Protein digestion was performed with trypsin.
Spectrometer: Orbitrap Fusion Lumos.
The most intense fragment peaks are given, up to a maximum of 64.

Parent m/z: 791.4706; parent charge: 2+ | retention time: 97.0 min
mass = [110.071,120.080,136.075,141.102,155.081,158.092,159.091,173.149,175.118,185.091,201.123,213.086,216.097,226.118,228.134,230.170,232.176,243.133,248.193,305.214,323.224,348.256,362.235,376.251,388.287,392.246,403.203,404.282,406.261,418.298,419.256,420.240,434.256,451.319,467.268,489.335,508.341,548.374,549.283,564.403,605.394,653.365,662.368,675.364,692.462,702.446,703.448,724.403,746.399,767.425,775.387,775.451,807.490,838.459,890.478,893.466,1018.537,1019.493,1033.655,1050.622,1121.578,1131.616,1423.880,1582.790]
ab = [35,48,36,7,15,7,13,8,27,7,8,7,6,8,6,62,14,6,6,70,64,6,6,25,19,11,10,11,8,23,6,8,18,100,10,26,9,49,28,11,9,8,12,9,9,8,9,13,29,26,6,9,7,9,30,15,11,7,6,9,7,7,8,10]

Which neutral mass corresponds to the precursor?
Neutral mass: 1580.927 Da; formula: (m/z − 1.00728) × 2.

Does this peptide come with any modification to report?
Yes, the peptide carries a TMTpro tag on the N-terminus and a TMTpro tag on K8.

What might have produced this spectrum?
* [+304.2071]-EDLLDQLK[+304.2071] | 99%

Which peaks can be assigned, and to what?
{"cleaved tag": 305.214, "a1": 406.261, "b1": 434.256, "y1": 451.319, "b2": 549.283, "y2": 564.403, "b3": 662.368, "y3": 692.462, "b4": 775.451, "y4": 807.490, "b5": 890.478, "b6": 1018.537, "y6": 1033.655, "b7": 1131.616}

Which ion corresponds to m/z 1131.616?
The ion observed at m/z 1131.616 is b7. It represents the first 7 residues (EDLLDQL), charge 1+.

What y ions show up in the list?
y1, y2, y3, y4 and y6.